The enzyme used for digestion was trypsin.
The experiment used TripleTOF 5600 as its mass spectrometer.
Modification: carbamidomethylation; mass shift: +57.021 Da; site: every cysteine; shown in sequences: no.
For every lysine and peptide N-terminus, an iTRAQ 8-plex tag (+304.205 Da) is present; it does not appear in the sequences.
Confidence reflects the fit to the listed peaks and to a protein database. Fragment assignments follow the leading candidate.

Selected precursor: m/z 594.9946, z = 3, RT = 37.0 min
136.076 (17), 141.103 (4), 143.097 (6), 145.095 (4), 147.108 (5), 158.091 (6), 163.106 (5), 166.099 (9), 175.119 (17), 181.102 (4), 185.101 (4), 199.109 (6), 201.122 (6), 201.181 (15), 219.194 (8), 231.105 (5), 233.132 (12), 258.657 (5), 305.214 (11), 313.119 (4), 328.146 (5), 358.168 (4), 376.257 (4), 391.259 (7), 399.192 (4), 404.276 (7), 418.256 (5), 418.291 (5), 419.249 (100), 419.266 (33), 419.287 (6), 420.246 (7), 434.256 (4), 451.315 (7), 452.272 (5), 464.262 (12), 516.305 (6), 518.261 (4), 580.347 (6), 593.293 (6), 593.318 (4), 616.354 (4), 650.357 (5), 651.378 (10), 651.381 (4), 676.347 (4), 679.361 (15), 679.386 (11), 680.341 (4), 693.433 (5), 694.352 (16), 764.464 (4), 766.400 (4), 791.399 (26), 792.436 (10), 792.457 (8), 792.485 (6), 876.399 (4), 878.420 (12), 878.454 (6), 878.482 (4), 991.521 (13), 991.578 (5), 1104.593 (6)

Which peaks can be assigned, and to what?
175.119 [y1] | 464.262 [y4] | 593.293 [y5] | 694.352 [y6] | 791.399 [y7] | 878.454 [y8] | 991.521 [y9] | 1104.593 [y10] | 419.249 [b1] | 516.305 [b2] | 679.361 [b3] | 792.457 [b4] | 158.091 [y1-NH3] | 676.347 [y6-H2O] | 391.259 [a1] | 651.378 [a3] | 199.109 [int. PT] | 201.122 [int. LS] | 136.076 [Imm-Y] | 305.214 [cleaved tag]

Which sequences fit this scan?
* NPYLLSPTEAFAR [very strong, 99%]

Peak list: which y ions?
y1, y4, y5, y6, y7, y8, y9 and y10.

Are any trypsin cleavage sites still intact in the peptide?
Missed cleavages: none.